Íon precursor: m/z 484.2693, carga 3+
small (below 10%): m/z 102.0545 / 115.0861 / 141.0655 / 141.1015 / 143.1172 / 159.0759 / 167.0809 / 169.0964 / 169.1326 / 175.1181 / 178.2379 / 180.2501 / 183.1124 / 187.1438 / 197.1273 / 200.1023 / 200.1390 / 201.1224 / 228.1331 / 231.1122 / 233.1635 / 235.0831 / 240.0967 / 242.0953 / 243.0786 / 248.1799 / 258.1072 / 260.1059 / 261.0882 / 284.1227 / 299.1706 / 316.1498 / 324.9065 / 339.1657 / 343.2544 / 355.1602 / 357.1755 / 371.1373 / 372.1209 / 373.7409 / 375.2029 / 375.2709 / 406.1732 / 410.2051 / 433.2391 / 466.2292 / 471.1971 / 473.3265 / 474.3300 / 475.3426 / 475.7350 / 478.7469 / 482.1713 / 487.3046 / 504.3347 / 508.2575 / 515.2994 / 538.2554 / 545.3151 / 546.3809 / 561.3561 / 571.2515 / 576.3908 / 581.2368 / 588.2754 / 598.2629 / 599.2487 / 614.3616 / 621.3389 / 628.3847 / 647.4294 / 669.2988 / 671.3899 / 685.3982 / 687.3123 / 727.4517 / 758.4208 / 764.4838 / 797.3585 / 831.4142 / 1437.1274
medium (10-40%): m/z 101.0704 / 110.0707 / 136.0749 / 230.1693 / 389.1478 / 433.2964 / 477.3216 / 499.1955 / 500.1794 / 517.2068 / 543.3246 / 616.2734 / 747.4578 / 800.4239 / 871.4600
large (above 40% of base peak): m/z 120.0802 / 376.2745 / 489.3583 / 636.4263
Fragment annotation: 376.2745 y1, 489.3583 y2, 636.4263 y3, 764.4838 y4, 260.1059 b2, 389.1478 b3, 517.2068 b4, 616.2734 b5, 687.3123 b6, 747.4578 y4-NH3, 242.0953 b2-H2O, 243.0786 b2-NH3, 371.1373 b3-H2O, 372.1209 b3-NH3, 499.1955 b4-H2O, 500.1794 b4-NH3, 598.2629 b5-H2O, 599.2487 b5-NH3, 669.2988 b6-H2O, 797.3585 b7-H2O, 101.0704 a1, 588.2754 a5, 200.1023 int(AQ), 200.1390 int(QV-CO), 228.1331 int(QV), 240.0967 int(EQ-H2O), 258.1072 int(EQ), 261.0882 int(ME), 299.1706 int(QVA), 339.1657 int(EQV-H2O), 357.1755 int(EQV), 102.0545 imm E, 120.0802 imm F, 230.1693 intact tag
Best hit: QMEQVAQFLK[TMT6plex], very strong, 99%
PTMs: a TMT 6/10/11-plex tag on K10; Chemical formula: C62[13C]4H108N15[15N]O18S; Calculated monoisotopic mass: 1449.7853 Da; Precursor error: +0.5 ppm; Bonds covered: 8 of 9; Source protein: Transgelin (TAGLN, A0ABI8ADB1); Residues: 119-128; Residues the ladder does not order: Q1-M2

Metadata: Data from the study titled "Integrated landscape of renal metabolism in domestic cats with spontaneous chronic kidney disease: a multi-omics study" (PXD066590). Sample species: Felis catus. Recorded for this sample: material: kidney cortex. Proteolysis: trypsin. MS used: Orbitrap Fusion Lumos.